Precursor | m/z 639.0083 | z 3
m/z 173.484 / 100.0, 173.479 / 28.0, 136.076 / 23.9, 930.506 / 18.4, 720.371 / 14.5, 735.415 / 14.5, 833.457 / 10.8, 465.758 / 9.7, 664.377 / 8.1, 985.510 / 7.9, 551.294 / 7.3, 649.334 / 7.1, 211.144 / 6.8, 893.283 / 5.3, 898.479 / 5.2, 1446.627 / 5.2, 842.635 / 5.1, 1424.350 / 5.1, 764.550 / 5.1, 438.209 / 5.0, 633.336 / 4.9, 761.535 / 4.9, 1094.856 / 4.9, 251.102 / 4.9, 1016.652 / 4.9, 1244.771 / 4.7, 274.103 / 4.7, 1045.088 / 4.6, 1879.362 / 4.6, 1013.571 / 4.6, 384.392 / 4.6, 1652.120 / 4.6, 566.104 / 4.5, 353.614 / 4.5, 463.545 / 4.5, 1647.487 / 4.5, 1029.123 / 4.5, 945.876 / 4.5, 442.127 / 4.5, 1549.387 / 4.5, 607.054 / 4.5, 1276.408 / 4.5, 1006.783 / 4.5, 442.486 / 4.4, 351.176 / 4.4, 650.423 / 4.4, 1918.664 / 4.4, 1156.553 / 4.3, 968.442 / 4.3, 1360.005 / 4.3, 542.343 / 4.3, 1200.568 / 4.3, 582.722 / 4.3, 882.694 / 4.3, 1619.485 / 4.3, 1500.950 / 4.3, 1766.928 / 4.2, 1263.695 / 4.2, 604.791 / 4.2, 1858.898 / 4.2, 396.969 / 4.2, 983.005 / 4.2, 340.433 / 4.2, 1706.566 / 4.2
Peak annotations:
649.334 y_7
720.371 y_8 +A
833.457 y_9 +L
930.506 y_10 +P
465.758 y_10++
351.176 b_3 +HNV
438.209 b_4 +S
551.294 b_5 +L
664.377 b_6 +L
735.415 b_7 +A
898.479 b_8 +Y
985.510 b_9 +S
633.336 precursor-NH3+++
136.076 Y immonium
Proposed peptides:
1. HNVSLLAYSPLAGGMLSGK [high, 99%]
Calculated monoisotopic mass: 1914.0033 Da
Precursor mass error: -0.1 ppm
Intensity explained: 29%
Cleavages seen: 10 of 18
Protein: NADP-dependent oxidoreductase domain-containing protein (CHLRE_10g461900v5, A0A2K3DBZ5)
Position in protein: 272-290
Residues whose order the peaks leave open: H1-V3, G13-K19

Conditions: Source organism: Chlamydomonas reinhardtii. The sample: material: soluble secretome of mating gametes; extract: SDS-PAGE gel slice, tryptic digest. The proteins had been digested by trypsin. Recorded with HCD fragmentation (instrument: Orbitrap Fusion).